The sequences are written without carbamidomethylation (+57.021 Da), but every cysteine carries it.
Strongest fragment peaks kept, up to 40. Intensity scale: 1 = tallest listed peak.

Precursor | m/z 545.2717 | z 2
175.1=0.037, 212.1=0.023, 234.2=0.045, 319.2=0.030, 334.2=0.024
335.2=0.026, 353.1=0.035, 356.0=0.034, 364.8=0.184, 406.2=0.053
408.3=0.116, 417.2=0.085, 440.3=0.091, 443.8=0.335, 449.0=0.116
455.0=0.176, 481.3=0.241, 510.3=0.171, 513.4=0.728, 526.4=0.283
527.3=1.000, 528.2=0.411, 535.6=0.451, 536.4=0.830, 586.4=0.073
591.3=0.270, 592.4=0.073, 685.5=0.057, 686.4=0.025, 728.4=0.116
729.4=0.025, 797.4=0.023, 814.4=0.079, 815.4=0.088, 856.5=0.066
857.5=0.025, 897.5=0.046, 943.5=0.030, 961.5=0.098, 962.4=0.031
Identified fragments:
  234.2 y2 +SK
  586.4 y5 +SQH
  685.5 y6 +V
  814.4 y7 +E
  961.5 y8 +M[Oxidation]
  591.3 b5
  856.5 b7 +QH
  334.2 y6-H2O++
  797.4 y7-NH3
  481.3 y4-H2O or y8++
  536.4 prec-H2O++
  592.4 b5 13C
  686.4 y6 13C
  857.5 b7 13C
  962.4 y8 13C
Putative peptide: KM[Oxidation]EVSQHSK [near certain]
Mods: oxidation on M2
Elemental formula: C44H76N14O16S
Calculated mass: 1088.5284 Da
Error: +0.4 ppm
Share of listed intensity explained: 29%
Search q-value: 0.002
Precursor neutral mass: 1088.529 Da
Order not fixed by the main ion series: Q6-H7, S8-K9

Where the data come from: Source species: Arabidopsis thaliana. Peptides were produced with trypsin as the protease. Measured on LTQ Orbitrap Velos. Low-resolution MS/MS; allow 0.5 m/z on fragment masses.